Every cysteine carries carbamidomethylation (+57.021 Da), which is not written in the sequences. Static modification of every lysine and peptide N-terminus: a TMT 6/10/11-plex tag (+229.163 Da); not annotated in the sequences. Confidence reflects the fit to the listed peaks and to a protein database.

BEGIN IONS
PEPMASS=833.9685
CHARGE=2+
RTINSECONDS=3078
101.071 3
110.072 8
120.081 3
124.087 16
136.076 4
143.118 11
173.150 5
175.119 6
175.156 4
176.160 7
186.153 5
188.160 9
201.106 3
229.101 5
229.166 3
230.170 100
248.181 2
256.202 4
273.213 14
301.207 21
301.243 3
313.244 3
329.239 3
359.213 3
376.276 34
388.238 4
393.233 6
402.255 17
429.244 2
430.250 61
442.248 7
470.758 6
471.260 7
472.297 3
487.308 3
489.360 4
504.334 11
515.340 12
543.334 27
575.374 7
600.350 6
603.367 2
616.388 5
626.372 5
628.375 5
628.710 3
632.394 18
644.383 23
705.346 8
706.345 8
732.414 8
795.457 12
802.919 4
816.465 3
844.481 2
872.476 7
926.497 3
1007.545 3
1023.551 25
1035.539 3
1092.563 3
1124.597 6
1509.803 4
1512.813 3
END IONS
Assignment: AEITPMYGAQK
ID confidence: 0.99
PTMs: only the fixed ones
Molecular formula: C69[13C]8H125N15[15N]2O21S
Calculated mass: 1665.9166 Da
Precursor mass error: +3.5 ppm
Matched intensity: 70%
Bond coverage: 10 of 10
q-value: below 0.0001
Protein: Growth hormone-inducible transmembrane protein (Ghitm, Q91VC9)
Position in protein: 303-313
Protein's organism: Mus musculus
Neutral mass: 1665.922 Da
Annotation: [(376.276, "y1 +K"), (504.334, "y2 +Q"), (575.374, "y3 +A"), (632.394, "y4 +G"), (795.457, "y5 +Y"), (926.497, "y6 +M"), (1023.551, "y7 +P"), (1124.597, "y8 +T"), (301.207, "b1 +A"), (430.250, "b2 +E"), (543.334, "b3 +I"), (644.383, "b4 +T"), (872.476, "b6 +PM"), (1035.539, "b7 +Y"), (1092.563, "b8 +G"), (487.308, "y2-17"), (626.372, "b4-18"), (273.213, "a1"), (402.255, "a2"), (515.340, "a3"), (616.388, "a4"), (844.481, "a6"), (1007.545, "a7"), (201.106, "internal PM-28"), (229.101, "internal PM"), (101.071, "Q immonium"), (136.076, "Y immonium"), (230.170, "whole tag")]

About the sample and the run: Taxonomy: Mus musculus. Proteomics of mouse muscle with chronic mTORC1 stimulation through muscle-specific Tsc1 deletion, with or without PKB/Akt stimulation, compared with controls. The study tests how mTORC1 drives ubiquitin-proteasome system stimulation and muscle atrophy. Conditions of this sample: material: skeletal muscle. The digest was prepared with trypsin. Instrument of acquisition: Q Exactive HF.